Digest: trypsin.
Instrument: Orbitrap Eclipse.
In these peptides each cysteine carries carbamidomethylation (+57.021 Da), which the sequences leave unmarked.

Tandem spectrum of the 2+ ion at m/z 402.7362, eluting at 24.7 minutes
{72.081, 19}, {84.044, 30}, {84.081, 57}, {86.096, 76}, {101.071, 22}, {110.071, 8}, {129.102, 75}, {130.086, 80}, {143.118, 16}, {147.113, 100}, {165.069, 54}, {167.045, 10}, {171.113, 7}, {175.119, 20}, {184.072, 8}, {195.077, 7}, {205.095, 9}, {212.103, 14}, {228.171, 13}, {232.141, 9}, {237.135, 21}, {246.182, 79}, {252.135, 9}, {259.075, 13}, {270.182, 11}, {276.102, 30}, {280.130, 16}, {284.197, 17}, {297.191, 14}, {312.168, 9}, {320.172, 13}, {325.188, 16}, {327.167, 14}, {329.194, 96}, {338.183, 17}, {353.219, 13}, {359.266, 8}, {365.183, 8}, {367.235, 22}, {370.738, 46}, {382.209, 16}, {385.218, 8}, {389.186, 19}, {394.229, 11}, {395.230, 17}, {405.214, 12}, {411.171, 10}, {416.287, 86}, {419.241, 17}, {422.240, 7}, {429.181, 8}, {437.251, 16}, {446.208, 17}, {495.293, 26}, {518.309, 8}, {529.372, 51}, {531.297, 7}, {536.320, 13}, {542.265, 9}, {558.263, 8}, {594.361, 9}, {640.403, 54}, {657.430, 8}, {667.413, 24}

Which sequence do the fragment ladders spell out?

For precursor m/z 402.7362 and charge 2+: neutral mass 803.458 Da.

y series, read from the C-terminus, beginning at water plus a proton (19.018):
y1 147.113: +128.095 = K
y2 246.182: +99.069 = V
y3 359.266: +113.084 = L/I
y4 416.287: +57.021 = G
y5 529.372: +113.085 = L/I
y6 657.430: +128.058 = Q
From the end of the y ladder to the whole peptide (MH+): 147.04 = M(+15.99)

b ions in order from the N-terminus, measured from a proton (1.007):
b2 276.102: +275.095 = maybe M(+15.99) + Q; order not shown
b3 389.186: +113.084 = L/I
b4 446.208: +57.022 = G
Subtract the last b ion from the whole peptide (MH+, less water): 340.25 = an open gap

The peptide assignment is M[Oxidation]QIGIVK, for which the calculated mass is 803.458 Da. Telling L from I takes more than these masses.

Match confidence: 99%
Annotated peaks: immonium V 72.081, immonium Q-17 84.044, immonium K-17 84.081, immonium L/I 86.096, immonium Q 101.071, y1-18 129.102, y1-17 130.086, int(IG-28) 143.118, y1 147.113, int(IG) 171.113, b2-64 212.103, y2-18 228.171, y2 246.182, b2-17 259.075, int(GIV) 270.182, b2 276.102, int(IGI) 284.197, b3-64 325.188, y3 359.266, parent-64^2+ 370.738, b4-64 382.209, b3 389.186, y4 416.287, b4-17 429.181, b4 446.208, b5-64 495.293, y5 529.372, b5-17 542.265, b6-64 594.361, y6-17 640.403, y6 657.430